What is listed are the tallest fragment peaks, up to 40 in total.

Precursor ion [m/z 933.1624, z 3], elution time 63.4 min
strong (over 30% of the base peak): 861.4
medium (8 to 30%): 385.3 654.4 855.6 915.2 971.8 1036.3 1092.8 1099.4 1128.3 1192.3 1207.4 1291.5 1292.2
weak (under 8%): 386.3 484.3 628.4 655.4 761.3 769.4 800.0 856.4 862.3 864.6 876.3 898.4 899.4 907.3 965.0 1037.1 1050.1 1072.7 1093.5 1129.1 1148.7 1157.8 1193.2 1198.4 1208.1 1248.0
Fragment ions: y3 = 385.3, y4 = 484.3, y6 = 654.4, y7 = 769.4, y8 = 898.4, y9(2+) = 628.4, y12(2+) = 800.0, y13(2+) = 864.6, y14(2+) = 915.2, y15(2+) = 971.8, y16(2+) = 1036.3, y17(2+) = 1092.8, y18(2+) = 1128.3, y19(2+) = 1192.3, y21(2+) = 1291.5, y21(3+) = 861.4, b17(2+) = 1072.7, b19(2+) = 1157.8, b20(2+) = 1207.4, b19-H2O(2+) = 1148.7, y3 13C = 386.3, y6 13C = 655.4
Best candidate: SEPTQALELTEDDIK[TMT6plex]EDGIVPLR [secure]
Modifications: a TMT 6/10/11-plex tag on K15; Formula: C118[13C]4H202N29[15N]O44; Mass error: +2.1 ppm; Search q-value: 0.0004; Protein match: Thioredoxin-like protein 1 (TXNL1, O43396); Protein positions: 212-234; Observed mass: 2796.465 Da

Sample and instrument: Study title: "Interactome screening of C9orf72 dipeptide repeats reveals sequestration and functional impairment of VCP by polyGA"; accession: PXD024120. Sample source (organism): Homo sapiens. Biotin labelling of BioID2-DPR expressing HEK293T cells, streptavidin bead pull-down, on-bead trypsin digestion, C18 desalting, TMT labelling; 50 cm EASY-spray column, Orbitrap Fusion Lumos, MultiNotch MS3. Conditions of this sample: strain: HEK293T; material: cells; extract: streptavidin pull-down of biotinylated proteins; mixed conditions: BioID2 alone, BioID2-polyGP, -polyGA, -polyPA, -polyGR, -polyPR, pools. Protease for the digest: trypsin. Measured on Orbitrap Fusion Lumos (CID). Fragment masses are of low resolution, good to about 0.5 m/z.